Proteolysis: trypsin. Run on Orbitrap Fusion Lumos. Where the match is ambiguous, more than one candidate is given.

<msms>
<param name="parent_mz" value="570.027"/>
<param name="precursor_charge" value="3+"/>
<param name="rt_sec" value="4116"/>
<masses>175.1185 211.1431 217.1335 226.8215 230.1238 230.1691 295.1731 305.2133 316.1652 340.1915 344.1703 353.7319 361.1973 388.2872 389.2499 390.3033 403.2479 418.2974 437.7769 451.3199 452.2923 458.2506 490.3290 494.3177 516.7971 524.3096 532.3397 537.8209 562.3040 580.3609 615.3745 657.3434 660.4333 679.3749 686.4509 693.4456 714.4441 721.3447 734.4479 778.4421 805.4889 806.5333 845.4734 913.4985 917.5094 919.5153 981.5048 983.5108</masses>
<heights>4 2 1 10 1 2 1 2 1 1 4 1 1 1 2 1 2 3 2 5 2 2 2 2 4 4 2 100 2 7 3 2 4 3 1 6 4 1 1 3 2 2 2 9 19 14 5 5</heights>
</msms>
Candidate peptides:
  GK[TMTpro]PFAPLLEK[TMTpro] (90%)
Modifications: a TMTpro tag on K2 and a TMTpro tag on K10; Formula: C69[13C]14H136N14[15N]4O19; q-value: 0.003; Residues whose order the peaks leave open: G1-K2, P3-F4
Assigned peaks: 451.3199 (y1), 580.3609 (y2), 693.4456 (y3), 806.5333 (y4), 452.2923 (y5^2+), 490.3290 (b2), 734.4479 (b4), 805.4889 (b5), 403.2479 (b5^2+), 305.2133 (tag ion)